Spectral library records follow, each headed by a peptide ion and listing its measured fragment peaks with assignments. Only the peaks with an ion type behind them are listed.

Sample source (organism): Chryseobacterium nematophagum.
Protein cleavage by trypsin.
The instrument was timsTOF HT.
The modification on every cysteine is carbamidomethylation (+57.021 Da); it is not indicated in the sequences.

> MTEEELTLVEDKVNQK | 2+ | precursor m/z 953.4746
389.2155 2 y(3)
488.2844 1 y(4)
616.3794 1 y(5)
620.2187 3 b(5)
731.4081 2 y(6)
733.3103 3 b(6)
816.3387 1 b(7)-H2O
834.3487 2 b(7)
860.4531 7 y(7)
878.9482 2 y(15)-H2O++
942.4926 2 y(8)-NH3
944.4698 4 p-H2O++
947.4496 2 b(8)
959.5087 3 y(8)
1072.6069 3 y(9)
1173.6453 3 y(10)
1174.6517 3 y(10) isotope
1286.7345 2 y(11)
1673.8846 2 y(14)
1905.9573 100 p
Est. probability: 99%

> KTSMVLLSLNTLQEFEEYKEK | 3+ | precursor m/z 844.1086
547.2898 4 b(5)
567.3110 3 y(4)
660.3780 3 b(6)
696.3585 3 y(5)
773.4594 6 b(7)
825.4005 3 y(6)
838.1010 2 p-H2O+++
842.4857 2 b(8)-H2O
860.4891 4 b(8)
935.9797 3 y(15)++
972.4676 5 y(7)
1087.6177 4 b(10)
1101.5131 4 y(8)
1170.6696 3 b(11)-H2O
1188.6763 4 b(11)
1211.5470 4 y(9)-H2O
1212.5337 3 y(9)-NH3
1229.5667 7 y(9)
1283.7383 2 b(12)-H2O
1342.6543 5 y(10)
1443.6945 2 y(11)
1557.7531 3 y(12)
1670.8203 2 y(13)
1757.8644 4 y(14)
1984.0447 4 y(16)
2301.1729 8 y(19)
2385.2163 3 y(20)-NH3
2402.2231 6 y(20)
2530.3169 100 p
Est. probability: 99%